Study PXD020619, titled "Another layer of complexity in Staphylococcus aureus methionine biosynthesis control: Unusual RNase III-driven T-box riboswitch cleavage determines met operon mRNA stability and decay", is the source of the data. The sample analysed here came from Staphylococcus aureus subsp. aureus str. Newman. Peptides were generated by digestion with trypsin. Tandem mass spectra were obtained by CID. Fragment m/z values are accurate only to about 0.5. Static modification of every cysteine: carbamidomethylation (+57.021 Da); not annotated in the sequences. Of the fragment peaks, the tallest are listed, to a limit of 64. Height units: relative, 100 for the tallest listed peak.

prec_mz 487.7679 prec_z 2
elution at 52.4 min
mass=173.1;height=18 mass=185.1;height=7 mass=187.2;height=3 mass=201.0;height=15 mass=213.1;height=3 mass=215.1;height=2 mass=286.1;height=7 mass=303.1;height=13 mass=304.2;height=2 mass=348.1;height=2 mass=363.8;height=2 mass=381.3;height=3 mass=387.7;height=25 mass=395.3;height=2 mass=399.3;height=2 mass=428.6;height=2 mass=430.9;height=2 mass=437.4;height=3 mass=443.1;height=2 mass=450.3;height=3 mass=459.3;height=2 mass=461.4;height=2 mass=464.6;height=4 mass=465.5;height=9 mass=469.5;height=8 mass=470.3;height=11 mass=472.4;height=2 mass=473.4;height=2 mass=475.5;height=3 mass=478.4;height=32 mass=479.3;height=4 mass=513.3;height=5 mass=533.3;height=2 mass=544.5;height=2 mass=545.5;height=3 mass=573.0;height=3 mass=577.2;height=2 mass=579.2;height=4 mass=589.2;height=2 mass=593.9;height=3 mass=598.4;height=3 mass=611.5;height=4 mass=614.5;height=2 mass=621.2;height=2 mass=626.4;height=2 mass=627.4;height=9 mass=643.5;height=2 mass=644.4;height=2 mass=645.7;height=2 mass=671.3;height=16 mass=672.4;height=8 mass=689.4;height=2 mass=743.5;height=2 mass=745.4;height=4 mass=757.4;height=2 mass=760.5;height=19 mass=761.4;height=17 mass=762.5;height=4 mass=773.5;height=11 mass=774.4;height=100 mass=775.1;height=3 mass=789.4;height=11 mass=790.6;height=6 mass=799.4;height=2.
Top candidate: TVFNNLTR[Label:13C(6)15N(4)], high
Modifications: a heavy SILAC label on R8; Monoisotopic mass: 973.5220 Da; Precursor error: -0.8 ppm; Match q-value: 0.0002; Protein: Uncharacterized protein (NWMN_0526, A0A0H3K768); Position in protein: 263-270; Precursor neutral mass: 973.521 Da
Explained peaks: 173.1 is a2 | 185.1 is y1 | 201.0 is b2 | 286.1 is y2 | 348.1 is b3 | 381.3 is y3-H2O | 387.7 is y6^2 | 399.3 is y3 | 478.4 is parent-H2O^2 | 513.3 is y4 | 627.4 is y5 | 671.3 is b6-H2O | 689.4 is b6 | 757.4 is y6-NH3 | 773.5 is b7-NH3 | 774.4 is y6